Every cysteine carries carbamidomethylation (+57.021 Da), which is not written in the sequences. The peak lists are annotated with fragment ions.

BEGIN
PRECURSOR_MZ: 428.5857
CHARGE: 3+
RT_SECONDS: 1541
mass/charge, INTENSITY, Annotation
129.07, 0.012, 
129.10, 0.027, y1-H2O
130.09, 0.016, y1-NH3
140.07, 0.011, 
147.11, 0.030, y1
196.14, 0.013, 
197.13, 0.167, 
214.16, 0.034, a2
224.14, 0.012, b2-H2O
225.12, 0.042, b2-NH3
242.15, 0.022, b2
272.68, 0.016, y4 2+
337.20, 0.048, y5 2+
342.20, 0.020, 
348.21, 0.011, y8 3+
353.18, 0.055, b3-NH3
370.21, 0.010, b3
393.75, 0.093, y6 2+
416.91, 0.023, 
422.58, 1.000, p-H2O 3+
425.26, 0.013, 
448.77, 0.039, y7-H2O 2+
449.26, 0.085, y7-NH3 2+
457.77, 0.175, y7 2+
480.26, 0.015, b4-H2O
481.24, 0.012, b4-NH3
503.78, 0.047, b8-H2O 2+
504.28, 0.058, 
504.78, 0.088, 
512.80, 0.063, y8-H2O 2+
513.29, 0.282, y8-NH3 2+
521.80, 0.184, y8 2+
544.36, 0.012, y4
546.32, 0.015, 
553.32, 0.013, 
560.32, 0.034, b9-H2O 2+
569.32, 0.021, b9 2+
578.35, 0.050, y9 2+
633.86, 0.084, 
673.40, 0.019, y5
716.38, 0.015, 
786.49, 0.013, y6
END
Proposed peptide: QLQQIERQLK (prob. 0.99)
Modified residues: none
Molecular formula: C55H98N18O17
Theoretical neutral mass: 1282.7357 Da
Precursor error: -0.4 ppm

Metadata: Sample conditions: run type: standard. The spectra were recorded with HCD fragmentation. The peptides are synthetic standards.